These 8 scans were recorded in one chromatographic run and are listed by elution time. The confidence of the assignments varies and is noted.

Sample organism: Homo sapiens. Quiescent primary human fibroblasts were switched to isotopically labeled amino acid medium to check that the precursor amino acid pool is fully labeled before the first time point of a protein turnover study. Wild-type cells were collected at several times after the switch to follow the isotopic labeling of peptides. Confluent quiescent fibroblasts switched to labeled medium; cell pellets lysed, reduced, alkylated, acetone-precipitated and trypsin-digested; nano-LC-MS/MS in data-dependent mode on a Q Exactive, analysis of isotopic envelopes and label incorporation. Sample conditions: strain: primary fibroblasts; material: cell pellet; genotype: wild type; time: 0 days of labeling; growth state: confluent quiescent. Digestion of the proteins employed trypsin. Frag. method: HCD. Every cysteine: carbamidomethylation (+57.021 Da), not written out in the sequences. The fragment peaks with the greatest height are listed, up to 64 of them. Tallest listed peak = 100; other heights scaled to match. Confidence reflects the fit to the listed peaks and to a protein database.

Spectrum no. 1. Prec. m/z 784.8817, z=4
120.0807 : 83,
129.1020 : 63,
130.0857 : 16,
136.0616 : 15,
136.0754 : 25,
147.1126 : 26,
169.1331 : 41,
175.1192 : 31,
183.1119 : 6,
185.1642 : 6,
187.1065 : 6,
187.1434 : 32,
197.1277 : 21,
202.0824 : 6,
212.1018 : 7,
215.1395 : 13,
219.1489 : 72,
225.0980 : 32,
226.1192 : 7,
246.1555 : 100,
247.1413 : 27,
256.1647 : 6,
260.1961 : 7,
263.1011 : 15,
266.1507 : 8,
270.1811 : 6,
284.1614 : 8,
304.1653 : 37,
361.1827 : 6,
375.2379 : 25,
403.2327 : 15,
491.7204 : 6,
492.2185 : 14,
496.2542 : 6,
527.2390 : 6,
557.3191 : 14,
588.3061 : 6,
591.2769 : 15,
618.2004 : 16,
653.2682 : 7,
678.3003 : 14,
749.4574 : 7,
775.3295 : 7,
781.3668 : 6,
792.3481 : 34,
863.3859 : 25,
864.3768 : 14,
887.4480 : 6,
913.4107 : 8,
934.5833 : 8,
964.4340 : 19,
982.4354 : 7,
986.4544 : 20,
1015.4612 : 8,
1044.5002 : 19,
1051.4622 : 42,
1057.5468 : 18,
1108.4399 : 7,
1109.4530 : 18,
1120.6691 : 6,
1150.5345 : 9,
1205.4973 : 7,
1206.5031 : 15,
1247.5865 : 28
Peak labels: 120.0807: immonium F, 136.0754: immonium Y, 169.1331: internal-PV-CO, 175.1192: y1+, 187.1065: internal-SV, 197.1277: internal-PV, 202.0824: internal-NS, 219.1489: a2+, 225.0980: internal-HS, 226.1192: internal-PQ, 246.1555: y2+, 247.1413: b2+, 256.1647: internal-VGV, 266.1507: internal-PVS-H2O, 270.1811: internal-GVI, 284.1614: internal-PVS, 304.1653: b3+, 361.1827: y3+, 375.2379: a4+, 403.2327: b4+, 591.2769: y5+, 678.3003: y6+, 775.3295: y7-NH3+, 792.3481: y7+, 863.3859: y8+, 964.4340: y9+, 1051.4622: y10+, 1150.5345: y11+, 1247.5865: y12+
Best candidate: FVGVIPQYHSSVNSAGSSAPVSTANSTEDAR picked at isotope +1
Confidence: probable
Molecular formula: C133H207N39O49; Bonds covered: 14 of 30

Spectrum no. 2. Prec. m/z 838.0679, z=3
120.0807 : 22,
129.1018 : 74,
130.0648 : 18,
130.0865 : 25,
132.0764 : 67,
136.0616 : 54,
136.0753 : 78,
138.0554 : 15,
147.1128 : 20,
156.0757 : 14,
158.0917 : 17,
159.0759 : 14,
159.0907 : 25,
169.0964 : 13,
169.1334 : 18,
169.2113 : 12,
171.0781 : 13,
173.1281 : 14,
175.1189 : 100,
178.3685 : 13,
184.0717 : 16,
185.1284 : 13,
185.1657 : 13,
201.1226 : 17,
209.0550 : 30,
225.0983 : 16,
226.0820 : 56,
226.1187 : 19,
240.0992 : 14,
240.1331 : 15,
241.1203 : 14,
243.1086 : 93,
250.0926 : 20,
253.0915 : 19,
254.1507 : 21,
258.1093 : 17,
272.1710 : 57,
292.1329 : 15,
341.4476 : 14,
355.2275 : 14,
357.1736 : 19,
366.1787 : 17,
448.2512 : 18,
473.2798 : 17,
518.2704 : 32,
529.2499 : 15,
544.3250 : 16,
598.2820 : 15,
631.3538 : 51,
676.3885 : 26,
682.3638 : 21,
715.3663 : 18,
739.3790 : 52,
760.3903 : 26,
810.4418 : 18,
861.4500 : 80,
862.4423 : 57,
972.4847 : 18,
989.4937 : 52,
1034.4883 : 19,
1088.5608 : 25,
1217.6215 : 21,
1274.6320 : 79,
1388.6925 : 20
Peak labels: 158.0917: y1-NH3+, 175.1189: y1+, 225.0983: b2-H2O+, 226.0820: b2-NH3+, 243.1086: b2+, 357.1736: internal-QLD, 366.1787: internal-LDH, 473.2798: y4+, 544.3250: y5+, 631.3538: y6+, 760.3903: y7+, 861.4500: y8+, 972.4847: y9-NH3+, 989.4937: y9+, 1088.5608: y10+, 1217.6215: y11+, 1274.6320: y12+
Best candidate: NQMQEQLDHLGEVQTESAGIQR picked at isotope +1
Confidence: probable
Molecular formula: C102H167N33O39S; Bonds covered: 11 of 21

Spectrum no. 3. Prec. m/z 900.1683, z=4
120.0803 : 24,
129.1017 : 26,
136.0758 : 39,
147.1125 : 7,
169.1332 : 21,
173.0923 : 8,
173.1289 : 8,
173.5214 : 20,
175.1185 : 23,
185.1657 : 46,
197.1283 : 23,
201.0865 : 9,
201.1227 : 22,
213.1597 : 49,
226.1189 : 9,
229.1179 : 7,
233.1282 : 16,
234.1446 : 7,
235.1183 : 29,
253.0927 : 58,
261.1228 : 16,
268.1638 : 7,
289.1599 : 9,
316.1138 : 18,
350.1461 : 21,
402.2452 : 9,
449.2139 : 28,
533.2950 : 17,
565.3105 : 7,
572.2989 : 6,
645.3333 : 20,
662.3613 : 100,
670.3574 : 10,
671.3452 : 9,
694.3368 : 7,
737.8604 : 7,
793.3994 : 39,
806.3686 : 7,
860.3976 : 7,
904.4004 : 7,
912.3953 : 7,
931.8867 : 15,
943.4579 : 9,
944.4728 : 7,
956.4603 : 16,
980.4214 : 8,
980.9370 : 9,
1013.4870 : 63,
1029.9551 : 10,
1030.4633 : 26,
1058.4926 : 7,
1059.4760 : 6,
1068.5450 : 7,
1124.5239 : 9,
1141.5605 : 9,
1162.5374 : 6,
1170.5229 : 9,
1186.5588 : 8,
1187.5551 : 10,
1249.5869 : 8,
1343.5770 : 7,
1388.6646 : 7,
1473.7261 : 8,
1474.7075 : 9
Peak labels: 120.0803: immonium F, 136.0758: immonium Y, 169.1332: a2+, 175.1185: y1+, 197.1283: b2+, 233.1282: internal-PY-CO, 235.1183: internal-PH, 253.0927: internal-HD, 261.1228: internal-PY, 268.1638: internal-PVA, 289.1599: y2+, 350.1461: internal-PHD, 402.2452: y3+, 449.2139: b4+, 565.3105: y4+, 645.3333: b6+, 662.3613: y5+, 793.3994: y6+, 956.4603: y7+, 1013.4870: y8+, 1029.9551: b18++, 1030.4633: b18++ M+1, 1124.5239: y9-NH3+, 1162.5374: b21-H2O++
Best candidate: VPHDPVALEEHFRDDDEGPVSNQGYMPYLNR picked at isotope +1
Confidence: probable
Molecular formula: C157H230N44O52S; Bonds covered: 12 of 30

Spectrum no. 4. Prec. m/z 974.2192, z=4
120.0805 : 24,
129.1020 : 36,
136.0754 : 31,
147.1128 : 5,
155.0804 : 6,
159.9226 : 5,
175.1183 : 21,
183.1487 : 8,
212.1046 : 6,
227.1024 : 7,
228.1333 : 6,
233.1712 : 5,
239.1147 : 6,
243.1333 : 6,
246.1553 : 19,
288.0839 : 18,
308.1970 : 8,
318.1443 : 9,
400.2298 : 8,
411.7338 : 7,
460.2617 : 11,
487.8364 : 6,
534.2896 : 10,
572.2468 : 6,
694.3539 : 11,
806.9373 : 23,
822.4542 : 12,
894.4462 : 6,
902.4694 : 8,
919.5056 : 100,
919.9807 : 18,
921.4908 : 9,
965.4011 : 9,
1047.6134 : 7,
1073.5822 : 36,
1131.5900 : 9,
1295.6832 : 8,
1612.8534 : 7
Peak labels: 120.0805: immonium F, 136.0754: immonium Y, 155.0804: internal-PG, 175.1183: y1+, 212.1046: internal-NP, 227.1024: internal-PE, 228.1333: internal-VQ, 288.0839: b3+, 308.1970: internal-PPL, 318.1443: internal-PGY, 411.7338: y8++, 460.2617: y9++, 534.2896: internal-PPLPE, 694.3539: internal-PGYFTK, 806.9373: y15++, 822.4542: y8+, 902.4694: y9-NH3+, 919.5056: y9+, 919.9807: y17++, 1047.6134: y10+, 1073.5822: y20++, 1612.8534: y15+
Best candidate: GDDYFNYNVQQTSTNPPLPEPGYFTKPPIAAHASR picked at isotope +1
Confidence: possible

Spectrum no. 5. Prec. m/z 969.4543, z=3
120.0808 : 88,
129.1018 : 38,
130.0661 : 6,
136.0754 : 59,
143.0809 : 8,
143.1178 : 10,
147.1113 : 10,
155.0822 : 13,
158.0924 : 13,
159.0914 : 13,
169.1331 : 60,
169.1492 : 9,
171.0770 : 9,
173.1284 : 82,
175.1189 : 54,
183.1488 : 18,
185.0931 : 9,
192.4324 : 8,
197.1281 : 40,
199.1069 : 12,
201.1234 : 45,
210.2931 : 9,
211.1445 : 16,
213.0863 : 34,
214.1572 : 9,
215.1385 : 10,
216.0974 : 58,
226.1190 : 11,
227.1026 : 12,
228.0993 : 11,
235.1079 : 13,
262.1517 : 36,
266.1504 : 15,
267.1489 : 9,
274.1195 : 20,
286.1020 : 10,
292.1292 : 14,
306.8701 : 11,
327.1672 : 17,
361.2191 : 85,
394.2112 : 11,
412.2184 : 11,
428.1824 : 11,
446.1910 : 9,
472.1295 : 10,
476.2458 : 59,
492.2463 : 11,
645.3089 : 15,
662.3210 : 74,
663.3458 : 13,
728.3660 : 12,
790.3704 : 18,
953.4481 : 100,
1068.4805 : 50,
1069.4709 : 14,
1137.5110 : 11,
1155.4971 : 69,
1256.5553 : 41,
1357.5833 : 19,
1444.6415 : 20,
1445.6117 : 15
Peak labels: 120.0808: immonium F, 136.0754: immonium Y, 158.0924: y1-NH3+, 159.0914: immonium W, 169.1331: internal-PV-CO, 173.1284: a2+, 175.1189: y1+, 197.1281: internal-PV, 199.1069: internal-EP-CO, 201.1234: b2+, 216.0974: internal-SQ, 227.1026: internal-EP, 235.1079: internal-FS, 262.1517: y2+, 292.1292: internal-YQ, 361.2191: y3+, 412.2184: internal-PVSQ, 476.2458: y4+, 492.2463: b5+, 645.3089: y5-NH3+, 662.3210: y5+, 953.4481: y7+, 1068.4805: y8+, 1137.5110: y9-H2O+, 1155.4971: y9+, 1256.5553: y10+, 1357.5833: y11+, 1444.6415: y12+
Best candidate: SIFSGIGSTAEPVSQSTTSDYQWDVSR picked at isotope +1
Confidence: probable
Molecular formula: C125H189N33O47; Bonds covered: 13 of 26

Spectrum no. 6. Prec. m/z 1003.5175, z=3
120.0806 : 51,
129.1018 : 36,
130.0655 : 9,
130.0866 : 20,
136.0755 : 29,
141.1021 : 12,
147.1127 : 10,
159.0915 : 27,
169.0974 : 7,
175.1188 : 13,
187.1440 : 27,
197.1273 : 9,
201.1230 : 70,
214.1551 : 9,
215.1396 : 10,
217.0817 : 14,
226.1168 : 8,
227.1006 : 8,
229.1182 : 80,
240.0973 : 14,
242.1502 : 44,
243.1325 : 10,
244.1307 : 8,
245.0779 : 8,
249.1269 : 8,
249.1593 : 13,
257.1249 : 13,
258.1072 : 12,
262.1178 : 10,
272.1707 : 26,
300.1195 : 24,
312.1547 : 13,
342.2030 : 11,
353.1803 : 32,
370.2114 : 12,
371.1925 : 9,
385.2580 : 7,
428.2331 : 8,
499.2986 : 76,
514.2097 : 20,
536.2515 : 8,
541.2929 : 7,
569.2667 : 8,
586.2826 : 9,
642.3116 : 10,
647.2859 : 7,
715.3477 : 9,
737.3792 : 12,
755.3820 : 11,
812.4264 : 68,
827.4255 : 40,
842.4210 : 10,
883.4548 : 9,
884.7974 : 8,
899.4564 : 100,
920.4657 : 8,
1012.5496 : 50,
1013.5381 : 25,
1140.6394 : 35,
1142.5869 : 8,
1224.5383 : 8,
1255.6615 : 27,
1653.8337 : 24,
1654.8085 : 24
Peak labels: 159.0915: immonium W, 175.1188: y1+, 201.1230: a2+, 214.1551: internal-QL-CO, 215.1396: internal-EL-CO, 217.0817: internal-SE, 229.1182: b2+, 240.0973: internal-EQ-H2O, 242.1502: internal-QL, 243.1325: internal-EL, 244.1307: internal-DK, 257.1249: internal-QQ, 258.1072: internal-EQ, 272.1707: y2+, 300.1195: internal-PSD, 342.2030: b3+, 370.2114: internal-QQL, 385.2580: y3+, 499.2986: y4+, 642.3116: internal-PSDVDK, 812.4264: y7+, 827.4255: y15++, 899.4564: y8+, 920.4657: y16++, 1012.5496: y9+, 1140.6394: y10+, 1255.6615: y11+
Best candidate: VELSEQQLQLWPSDVDKLSPTDNLPR picked at isotope +1
Confidence: probable
Molecular formula: C132H211N35O45; Bonds covered: 13 of 25

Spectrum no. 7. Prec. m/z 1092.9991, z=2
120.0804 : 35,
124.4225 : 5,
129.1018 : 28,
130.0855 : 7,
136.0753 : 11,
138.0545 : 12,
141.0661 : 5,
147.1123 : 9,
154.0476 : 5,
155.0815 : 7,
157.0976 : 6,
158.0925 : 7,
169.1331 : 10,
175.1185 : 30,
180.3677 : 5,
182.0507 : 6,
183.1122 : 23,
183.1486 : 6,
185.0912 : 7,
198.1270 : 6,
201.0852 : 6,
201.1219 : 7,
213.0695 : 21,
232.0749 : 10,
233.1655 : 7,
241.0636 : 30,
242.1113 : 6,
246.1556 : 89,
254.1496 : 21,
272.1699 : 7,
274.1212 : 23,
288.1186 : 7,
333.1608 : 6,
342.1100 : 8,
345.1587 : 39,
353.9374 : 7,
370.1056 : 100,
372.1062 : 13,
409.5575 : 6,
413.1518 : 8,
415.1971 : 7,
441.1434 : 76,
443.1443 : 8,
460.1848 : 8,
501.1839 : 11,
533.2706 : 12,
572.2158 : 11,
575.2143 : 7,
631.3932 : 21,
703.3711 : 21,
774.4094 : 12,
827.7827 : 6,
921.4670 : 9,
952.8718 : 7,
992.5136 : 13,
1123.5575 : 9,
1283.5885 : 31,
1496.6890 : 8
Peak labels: 120.0804: immonium F, 158.0925: y1-NH3+, 175.1185: y1+, 246.1556: y2+, 274.1212: b2+, 288.1186: internal-TAD, 345.1587: b3+, 415.1971: y4-NH3+, 460.1848: internal-CALD, 533.2706: y5+, 703.3711: y7+, 774.4094: y8+, 992.5136: y10+, 1123.5575: y11+, 1283.5885: y12+, 1496.6890: y14+
Best candidate: ICALDDNVCMAFAGLTADAR picked at isotope +1
Confidence: probable
Molecular formula: C90H146N26O31S3; Bonds covered: 11 of 19

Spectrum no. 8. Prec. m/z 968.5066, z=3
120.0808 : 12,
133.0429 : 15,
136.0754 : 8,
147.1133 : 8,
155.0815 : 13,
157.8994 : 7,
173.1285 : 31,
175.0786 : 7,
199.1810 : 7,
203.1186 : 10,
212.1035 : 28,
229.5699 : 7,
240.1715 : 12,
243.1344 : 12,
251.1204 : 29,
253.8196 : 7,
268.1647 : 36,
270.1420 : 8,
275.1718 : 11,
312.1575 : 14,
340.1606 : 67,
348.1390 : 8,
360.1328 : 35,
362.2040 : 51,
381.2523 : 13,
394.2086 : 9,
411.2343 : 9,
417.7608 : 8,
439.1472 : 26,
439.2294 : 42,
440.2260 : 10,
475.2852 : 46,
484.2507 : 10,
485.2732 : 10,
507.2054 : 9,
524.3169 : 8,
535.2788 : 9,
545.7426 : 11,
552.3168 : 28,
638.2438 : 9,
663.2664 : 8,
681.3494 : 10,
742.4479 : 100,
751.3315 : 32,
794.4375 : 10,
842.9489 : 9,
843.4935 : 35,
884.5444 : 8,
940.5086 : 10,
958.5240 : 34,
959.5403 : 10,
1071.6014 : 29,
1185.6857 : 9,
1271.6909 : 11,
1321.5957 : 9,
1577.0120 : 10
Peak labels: 120.0808: immonium F, 133.0429: immonium C(cam), 147.1133: y1+, 155.0815: internal-PG, 212.1035: internal-PN, 243.1344: internal-LE, 251.1204: a2+, 268.1647: internal-PGI, 275.1718: y3+, 340.1606: internal-PNQ, 360.1328: internal-CAQ, 362.2040: y4+, 381.2523: internal-PGIL, 439.1472: b3+, 439.2294: internal-PNQV, 475.2852: y5+, 552.3168: internal-PNQVL, 638.2438: b5+, 742.4479: y8+, 751.3315: b6+, 843.4935: y9+, 940.5086: y10-H2O+, 958.5240: y10+, 1071.6014: y11+
Best candidate: FMCAQLPNQVLESISIIDTPGILSGAK picked at isotope +1
Confidence: probable
Molecular formula: C128H212N32O40S2; Bonds covered: 11 of 26